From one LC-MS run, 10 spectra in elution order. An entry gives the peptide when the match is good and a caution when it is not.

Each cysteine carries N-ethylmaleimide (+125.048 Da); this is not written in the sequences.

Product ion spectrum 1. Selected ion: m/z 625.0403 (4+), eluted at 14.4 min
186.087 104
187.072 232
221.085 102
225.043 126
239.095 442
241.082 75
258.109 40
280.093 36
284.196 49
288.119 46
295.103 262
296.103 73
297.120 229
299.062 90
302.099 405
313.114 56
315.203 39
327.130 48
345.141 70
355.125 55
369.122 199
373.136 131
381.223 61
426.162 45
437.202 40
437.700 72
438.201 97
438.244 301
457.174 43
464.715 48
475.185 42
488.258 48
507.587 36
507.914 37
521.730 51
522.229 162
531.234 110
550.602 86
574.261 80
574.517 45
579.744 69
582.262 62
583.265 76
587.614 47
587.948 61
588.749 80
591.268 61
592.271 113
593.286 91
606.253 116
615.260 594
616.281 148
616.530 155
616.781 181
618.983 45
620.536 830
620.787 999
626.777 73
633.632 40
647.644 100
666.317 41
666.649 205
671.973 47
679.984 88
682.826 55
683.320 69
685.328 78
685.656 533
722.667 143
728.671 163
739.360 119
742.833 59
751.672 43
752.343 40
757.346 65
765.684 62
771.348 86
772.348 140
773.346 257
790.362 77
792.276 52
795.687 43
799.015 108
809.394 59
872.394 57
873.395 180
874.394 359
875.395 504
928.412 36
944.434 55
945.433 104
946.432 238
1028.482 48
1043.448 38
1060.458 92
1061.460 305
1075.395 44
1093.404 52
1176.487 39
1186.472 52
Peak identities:
620.787	p-17^4+
620.536	p-18^4+
187.072	b2
297.120	b3-18
739.360	y7
685.328	y19^3+
742.833	b14-18^2+
682.826	y13^2+
488.258	y4
426.162	b4-18
666.317	y18^3+
507.587	y14^3+
Ranking:
1) Q[Deamidated]GQEGGYQQRPSGQQQGGHQQGR (confidence 25%)
2) QGQEGGYQQRPSGQ[Deamidated]QQGGHQQGR (confidence 15%)
3) QGQEGGYQQRPSGQQ[Deamidated]QGGHQQGR (confidence 15%)
4) QGQEGGYQQRPSGQQQ[Deamidated]GGHQQGR (confidence 15%)
The fragments leave the site open.

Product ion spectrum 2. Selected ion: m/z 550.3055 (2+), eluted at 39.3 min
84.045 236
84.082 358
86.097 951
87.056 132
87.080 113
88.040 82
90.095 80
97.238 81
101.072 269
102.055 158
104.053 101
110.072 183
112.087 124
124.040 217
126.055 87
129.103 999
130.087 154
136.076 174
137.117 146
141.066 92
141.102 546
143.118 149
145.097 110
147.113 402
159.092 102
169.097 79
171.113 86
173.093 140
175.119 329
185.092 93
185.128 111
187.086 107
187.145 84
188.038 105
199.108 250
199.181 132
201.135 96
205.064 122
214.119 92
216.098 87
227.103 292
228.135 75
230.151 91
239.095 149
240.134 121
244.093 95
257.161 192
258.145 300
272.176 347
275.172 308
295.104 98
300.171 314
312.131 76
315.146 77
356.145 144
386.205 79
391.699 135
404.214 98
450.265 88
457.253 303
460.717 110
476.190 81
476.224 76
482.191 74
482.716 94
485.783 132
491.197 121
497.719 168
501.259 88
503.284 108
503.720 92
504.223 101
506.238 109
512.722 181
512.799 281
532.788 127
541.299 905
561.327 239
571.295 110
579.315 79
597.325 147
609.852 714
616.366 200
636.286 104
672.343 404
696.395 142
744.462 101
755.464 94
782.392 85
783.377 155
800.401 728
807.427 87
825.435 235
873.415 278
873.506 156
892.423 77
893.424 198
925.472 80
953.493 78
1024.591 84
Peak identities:
129.103	y1-18
86.097	L/I immonium
541.299	p-18^2+
147.113	y1
84.082	K-17 immonium
300.171	y5-17^2+
275.172	y2
258.145	y2-17
227.103	b2
101.072	Q immonium
199.108	a2
84.045	E-18 immonium
825.435	b7
616.366	y5
257.161	y2-18
102.055	E immonium
873.506	y7
130.087	y1-17
597.325	b5
356.145	b3
696.395	b6
503.284	y4
744.462	y6
404.214	y3
807.427	b7-18
579.315	b5-18
386.205	y3-18
953.493	b8
Ranking:
1) [Delta:H(2)C(2)]-EAEKLVEQK (confidence 45%)

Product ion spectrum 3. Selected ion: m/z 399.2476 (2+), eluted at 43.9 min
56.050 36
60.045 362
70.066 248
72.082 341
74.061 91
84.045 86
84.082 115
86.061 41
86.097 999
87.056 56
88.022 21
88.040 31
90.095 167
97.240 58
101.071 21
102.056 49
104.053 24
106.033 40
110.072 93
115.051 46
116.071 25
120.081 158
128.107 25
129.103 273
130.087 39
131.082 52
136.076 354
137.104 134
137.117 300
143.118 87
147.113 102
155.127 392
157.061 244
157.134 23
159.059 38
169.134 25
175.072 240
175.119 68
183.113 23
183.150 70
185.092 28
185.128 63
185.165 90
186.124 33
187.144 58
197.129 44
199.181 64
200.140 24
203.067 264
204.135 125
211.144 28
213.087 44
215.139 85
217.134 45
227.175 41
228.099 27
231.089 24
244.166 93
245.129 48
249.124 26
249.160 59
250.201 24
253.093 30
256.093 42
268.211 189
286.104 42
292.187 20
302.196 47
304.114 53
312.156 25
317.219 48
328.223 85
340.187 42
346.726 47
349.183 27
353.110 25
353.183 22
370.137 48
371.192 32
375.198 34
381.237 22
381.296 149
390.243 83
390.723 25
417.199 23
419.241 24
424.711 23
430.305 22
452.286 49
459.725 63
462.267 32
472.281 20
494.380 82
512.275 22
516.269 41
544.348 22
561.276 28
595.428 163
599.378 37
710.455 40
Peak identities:
86.097	L/I immonium
155.127	y1
60.045	a1
137.117	y1-18
203.067	b2
175.072	a2
268.211	y2
595.428	y5
381.296	y3
74.061	T immonium
328.223	int TII
390.243	p-18^2+
494.380	y4
304.114	b3
346.726	y6-18^2+
286.104	b3-18
710.455	y6
88.040	D immonium
250.201	y2-18
417.199	b4
512.275	b5-18
Ranking:
1) SDTIIIK[Label:13C(6)15N(2)] (confidence 99%)
Monoisotopic mass: 796.4786 Da; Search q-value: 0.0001

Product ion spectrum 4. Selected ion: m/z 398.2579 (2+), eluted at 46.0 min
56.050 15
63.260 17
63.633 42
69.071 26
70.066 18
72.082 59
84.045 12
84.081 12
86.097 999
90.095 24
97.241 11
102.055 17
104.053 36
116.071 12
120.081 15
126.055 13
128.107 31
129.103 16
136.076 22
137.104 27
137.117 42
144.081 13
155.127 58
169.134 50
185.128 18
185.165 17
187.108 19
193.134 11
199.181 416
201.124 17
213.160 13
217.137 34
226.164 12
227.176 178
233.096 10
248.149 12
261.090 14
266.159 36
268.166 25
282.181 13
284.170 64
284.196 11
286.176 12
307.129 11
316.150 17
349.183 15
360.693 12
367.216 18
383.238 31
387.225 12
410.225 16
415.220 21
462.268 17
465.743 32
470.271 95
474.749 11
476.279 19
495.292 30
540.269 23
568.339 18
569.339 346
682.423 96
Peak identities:
86.097	L/I immonium
199.181	a2
569.339	y5
227.176	b2
682.423	y6
470.271	y4
284.170	y2
72.082	V immonium
155.127	y1
137.117	y1-18
266.159	y2-18
383.238	y3
268.166	int VSV-18
415.220	int VSVE
187.108	int VS
185.165	int LV-28
316.150	int SVE
102.055	E immonium
213.160	int LV
84.045	E-18 immonium
286.176	int VSV
Ranking:
1) ILVSVEK[Label:13C(6)15N(2)] (confidence 99%)
Monoisotopic mass: 794.4993 Da; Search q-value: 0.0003

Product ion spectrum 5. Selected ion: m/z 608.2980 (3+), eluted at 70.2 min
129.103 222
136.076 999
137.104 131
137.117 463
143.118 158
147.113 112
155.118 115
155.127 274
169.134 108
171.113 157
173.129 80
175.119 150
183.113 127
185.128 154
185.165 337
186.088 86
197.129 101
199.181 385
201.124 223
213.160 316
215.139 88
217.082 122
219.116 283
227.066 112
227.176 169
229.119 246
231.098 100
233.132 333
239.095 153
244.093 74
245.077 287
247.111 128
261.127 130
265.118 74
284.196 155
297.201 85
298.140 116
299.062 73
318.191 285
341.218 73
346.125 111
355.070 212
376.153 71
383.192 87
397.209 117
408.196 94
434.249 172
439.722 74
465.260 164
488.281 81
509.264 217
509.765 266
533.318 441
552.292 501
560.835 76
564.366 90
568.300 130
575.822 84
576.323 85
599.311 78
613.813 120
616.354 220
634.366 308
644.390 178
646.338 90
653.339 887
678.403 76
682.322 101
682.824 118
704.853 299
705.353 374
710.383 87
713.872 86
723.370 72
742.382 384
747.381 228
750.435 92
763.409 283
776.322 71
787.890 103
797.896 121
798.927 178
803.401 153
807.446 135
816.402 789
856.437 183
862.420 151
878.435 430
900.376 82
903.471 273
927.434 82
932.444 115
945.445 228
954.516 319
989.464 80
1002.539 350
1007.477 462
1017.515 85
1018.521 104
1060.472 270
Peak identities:
136.076	Y immonium
653.339	y5
816.402	y6
552.292	y4
137.117	y1-18
1007.477	b9
533.318	b5
878.435	b8
233.132	y3^2+
634.366	b6
318.191	y2
763.409	b7
155.127	y1
1060.472	y8
945.445	y7
616.354	b6-18
434.249	b4
465.260	y3
397.209	int PAEV
298.140	int PAE
346.125	int TED
927.434	y7-18
989.464	b9-18
439.722	b8^2+
Ranking:
1) K[Label:13C(6)15N(2)]PAEVTEDEYTSFYK[Label:13C(6)15N(2)] (confidence 99%)
Monoisotopic mass: 1821.8644 Da; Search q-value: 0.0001

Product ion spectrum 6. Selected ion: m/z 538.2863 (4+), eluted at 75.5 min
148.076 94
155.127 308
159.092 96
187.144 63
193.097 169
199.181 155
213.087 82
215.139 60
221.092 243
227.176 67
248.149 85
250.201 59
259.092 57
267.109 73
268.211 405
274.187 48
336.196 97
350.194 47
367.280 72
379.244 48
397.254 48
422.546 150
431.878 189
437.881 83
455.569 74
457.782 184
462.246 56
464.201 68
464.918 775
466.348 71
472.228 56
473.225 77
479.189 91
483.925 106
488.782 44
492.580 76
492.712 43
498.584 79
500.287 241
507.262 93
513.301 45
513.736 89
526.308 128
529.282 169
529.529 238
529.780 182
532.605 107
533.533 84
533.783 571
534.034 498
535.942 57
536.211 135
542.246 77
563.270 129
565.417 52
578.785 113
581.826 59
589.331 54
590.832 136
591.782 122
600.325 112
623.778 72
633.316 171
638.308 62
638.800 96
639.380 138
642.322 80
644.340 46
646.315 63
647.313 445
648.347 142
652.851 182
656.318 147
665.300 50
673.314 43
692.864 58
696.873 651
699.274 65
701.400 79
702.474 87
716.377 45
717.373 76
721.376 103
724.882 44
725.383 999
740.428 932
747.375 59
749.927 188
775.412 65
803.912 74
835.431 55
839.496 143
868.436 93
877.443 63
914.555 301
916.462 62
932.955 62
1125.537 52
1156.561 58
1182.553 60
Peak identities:
740.428	y6
533.783	p-18^4+
534.034	p-17^4+
647.313	b10-18^2+
268.211	y2
155.127	y1
652.851	y11^2+
656.318	b10^2+
839.496	y7
639.380	y5
578.785	b9-18^2+
159.092	W immonium
868.436	b14-18^2+
248.149	b2-18
437.881	b10^3+
473.225	int TLEE
717.373	y12^2+
803.912	b13-18^2+
877.443	b14^2+
932.955	b15-18^2+
250.201	y2-18
747.375	b12-18^2+
1156.561	b9-18
472.228	b7-18^2+
397.254	y3
379.244	y3-18
350.194	b5-18^2+
644.340	y11-17^2+
513.301	b4-18
488.782	y8^2+
Ranking:
1) EK[Label:13C(6)15N(2)]K[Label:13C(6)15N(2)]EWEDVNHVTLEELK[Label:13C(6)15N(2)] (confidence 99%)
Monoisotopic mass: 2149.1117 Da; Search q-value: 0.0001

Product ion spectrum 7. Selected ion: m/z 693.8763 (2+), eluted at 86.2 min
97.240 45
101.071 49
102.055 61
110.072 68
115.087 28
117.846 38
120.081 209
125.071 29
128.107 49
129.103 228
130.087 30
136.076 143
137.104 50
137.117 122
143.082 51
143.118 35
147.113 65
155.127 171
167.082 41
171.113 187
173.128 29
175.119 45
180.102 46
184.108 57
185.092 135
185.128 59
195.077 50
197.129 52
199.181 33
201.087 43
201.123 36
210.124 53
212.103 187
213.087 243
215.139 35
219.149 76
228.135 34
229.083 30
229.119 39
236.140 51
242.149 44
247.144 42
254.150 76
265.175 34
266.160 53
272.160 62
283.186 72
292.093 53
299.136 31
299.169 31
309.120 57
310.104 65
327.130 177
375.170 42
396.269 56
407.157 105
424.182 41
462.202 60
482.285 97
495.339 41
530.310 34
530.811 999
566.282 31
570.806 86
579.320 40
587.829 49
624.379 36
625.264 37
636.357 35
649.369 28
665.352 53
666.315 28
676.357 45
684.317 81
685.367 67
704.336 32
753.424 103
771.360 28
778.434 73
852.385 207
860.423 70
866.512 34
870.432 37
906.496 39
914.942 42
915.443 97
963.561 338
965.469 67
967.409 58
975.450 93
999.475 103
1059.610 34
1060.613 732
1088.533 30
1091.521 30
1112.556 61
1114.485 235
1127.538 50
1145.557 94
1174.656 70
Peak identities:
530.811	y9^2+
1060.613	y9
963.561	y8
213.087	b2
212.103	int PN
327.130	b3
155.127	y1
185.092	a2
137.117	y1-18
407.157	b4-17
753.424	y6
482.285	y8^2+
283.186	y2
1174.656	y10
310.104	b3-17
102.055	E immonium
309.120	b3-18
184.108	int PN-28
396.269	y3
266.160	y2-17
665.352	int PPIEEV
195.077	b2-18
101.071	Q immonium
587.829	y10^2+
242.149	int IQ
495.339	y4
424.182	b4
579.320	y10-17^2+
229.119	int EV
201.123	int EV-28
624.379	y5
636.357	y11^2+
265.175	y2-18
866.512	y7
299.136	a3
566.282	int PPIEE
Ranking:
1) DPNPPIEEVIQK[Label:13C(6)15N(2)] (confidence 99%)
Monoisotopic mass: 1385.7282 Da; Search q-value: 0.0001

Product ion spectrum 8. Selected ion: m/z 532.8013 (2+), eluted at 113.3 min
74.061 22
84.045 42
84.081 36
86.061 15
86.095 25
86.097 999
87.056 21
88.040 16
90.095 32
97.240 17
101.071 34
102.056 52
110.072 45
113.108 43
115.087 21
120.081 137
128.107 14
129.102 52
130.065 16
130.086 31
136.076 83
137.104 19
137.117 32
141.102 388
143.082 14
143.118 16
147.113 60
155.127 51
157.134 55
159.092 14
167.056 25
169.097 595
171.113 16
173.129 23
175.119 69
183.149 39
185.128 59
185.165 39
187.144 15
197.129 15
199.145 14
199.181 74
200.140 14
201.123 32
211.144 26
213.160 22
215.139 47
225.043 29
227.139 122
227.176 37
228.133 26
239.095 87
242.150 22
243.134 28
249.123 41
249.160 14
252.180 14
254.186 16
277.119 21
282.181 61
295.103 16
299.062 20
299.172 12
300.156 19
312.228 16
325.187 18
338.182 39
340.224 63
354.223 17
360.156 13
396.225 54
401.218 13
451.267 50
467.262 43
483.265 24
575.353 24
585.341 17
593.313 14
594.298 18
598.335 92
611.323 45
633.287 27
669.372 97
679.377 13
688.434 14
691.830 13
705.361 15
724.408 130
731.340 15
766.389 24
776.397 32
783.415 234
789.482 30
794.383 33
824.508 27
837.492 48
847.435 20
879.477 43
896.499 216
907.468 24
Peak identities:
86.097	L/I immonium
169.097	b2
141.102	a2
783.415	y6
896.499	y7
120.081	F immonium
669.372	y5
598.335	y4
136.076	Y immonium
175.119	y1
282.181	b3
185.128	int AL
157.134	int AL-28
396.225	b4
451.267	y3
467.262	b5
879.477	y7-17
338.182	y2
228.133	int LN
766.389	y6-17
87.056	N immonium
254.186	a3
200.140	int LN-28
299.172	int ALN
Ranking:
1) [Delta:H(2)C(2)]-AALNAFLYR (confidence 85%)
Monoisotopic mass: 1063.5815 Da; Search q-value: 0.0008

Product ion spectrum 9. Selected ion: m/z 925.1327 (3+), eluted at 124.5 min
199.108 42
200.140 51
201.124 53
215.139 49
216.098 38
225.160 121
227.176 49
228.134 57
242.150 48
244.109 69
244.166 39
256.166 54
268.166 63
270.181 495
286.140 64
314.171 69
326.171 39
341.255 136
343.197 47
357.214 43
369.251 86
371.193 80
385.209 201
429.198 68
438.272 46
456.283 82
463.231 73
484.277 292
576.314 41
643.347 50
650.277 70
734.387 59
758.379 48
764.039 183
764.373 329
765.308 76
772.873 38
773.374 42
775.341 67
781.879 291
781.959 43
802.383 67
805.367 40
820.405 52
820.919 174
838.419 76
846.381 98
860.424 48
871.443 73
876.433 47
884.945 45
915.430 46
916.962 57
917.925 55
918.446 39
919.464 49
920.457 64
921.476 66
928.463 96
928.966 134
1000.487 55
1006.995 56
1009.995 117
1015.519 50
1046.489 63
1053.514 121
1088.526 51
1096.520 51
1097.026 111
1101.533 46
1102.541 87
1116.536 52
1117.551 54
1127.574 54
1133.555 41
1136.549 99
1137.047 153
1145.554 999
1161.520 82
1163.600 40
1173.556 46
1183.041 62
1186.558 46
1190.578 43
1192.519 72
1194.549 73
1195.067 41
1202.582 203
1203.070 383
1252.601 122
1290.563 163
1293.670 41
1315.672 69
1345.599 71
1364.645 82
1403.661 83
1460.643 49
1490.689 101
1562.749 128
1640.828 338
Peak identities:
1145.554	y20^2+
270.181	b3
1203.070	y21^2+
1640.828	y14
484.277	b5
1202.582	y10
820.919	y14^2+
1137.047	y20-17^2+
341.255	a4
928.966	y16^2+ isotope
1252.601	y22^2+
1053.514	y18^2+
1009.995	y17^2+
1097.026	y19^2+
1136.549	y20-18^2+
928.463	y16^2+
369.251	b4
456.283	a5
371.193	int GVVD
1194.549	y21-17^2+
463.231	y3
871.443	y7
650.277	int PSSYSQ
1315.672	y11
314.171	int VVD
734.387	y6
228.134	int LN
1000.487	y8
256.166	int GVV
200.140	int LN-28
215.139	int IT
227.176	int LI
876.433	y15-17^2+
1101.533	y9
884.945	y15^2+
1133.555	b11
576.314	y4
326.171	int PDL
216.098	int SQ
Ranking:
1) LGVVDPSSYSQPDLITTEHSALNW[Oxidation]K (confidence 75%)

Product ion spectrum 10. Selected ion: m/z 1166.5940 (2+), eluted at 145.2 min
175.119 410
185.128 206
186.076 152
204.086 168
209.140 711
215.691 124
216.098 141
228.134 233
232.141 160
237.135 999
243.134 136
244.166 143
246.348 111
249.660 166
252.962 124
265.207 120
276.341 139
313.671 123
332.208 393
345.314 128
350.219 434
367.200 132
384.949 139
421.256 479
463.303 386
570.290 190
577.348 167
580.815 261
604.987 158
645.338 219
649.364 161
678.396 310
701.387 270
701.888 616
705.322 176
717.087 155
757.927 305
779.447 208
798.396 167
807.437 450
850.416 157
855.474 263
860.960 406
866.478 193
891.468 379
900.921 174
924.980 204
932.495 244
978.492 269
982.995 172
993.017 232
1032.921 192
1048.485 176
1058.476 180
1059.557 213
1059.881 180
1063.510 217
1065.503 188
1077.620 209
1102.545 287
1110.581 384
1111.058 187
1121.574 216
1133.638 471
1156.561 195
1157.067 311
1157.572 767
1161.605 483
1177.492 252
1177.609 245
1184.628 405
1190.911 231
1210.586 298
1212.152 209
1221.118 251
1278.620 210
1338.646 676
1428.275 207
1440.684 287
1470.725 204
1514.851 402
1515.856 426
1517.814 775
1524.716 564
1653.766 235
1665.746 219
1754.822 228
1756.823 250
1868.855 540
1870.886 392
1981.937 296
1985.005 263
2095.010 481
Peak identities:
237.135	b2
1157.572	p-17^2+
209.140	a2
1338.646	y13
1524.716	y14
1868.855	y17
2095.010	y19
421.256	y3
807.437	b7
350.219	b3
175.119	y1
332.208	b3-18
463.303	b4
891.468	y8
1157.067	p-18^2+
678.396	b6
1210.586	y11
1981.937	y18
1440.684	b13
1653.766	y15
228.134	int IN
1754.822	y16
1063.510	y10
1121.574	b10
779.447	a7
185.128	int AL
577.348	b5
649.364	y5
216.098	int NT
Ranking:
1) HVLINTEWGAFGDNGALDFVR at M+1 (confidence 90%)
Monoisotopic mass: 2330.1444 Da; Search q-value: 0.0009

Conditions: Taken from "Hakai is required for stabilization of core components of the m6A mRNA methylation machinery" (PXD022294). Species: Drosophila melanogaster. Sample conditions: strain: S2R+; material: cells; silac mix: Hakai knockdown (heavy) vs lacZ control knockdown (light), forward. Enzyme: trypsin. The peptide ions were fragmented by HCD; the mass spectrometer was Q Exactive Plus.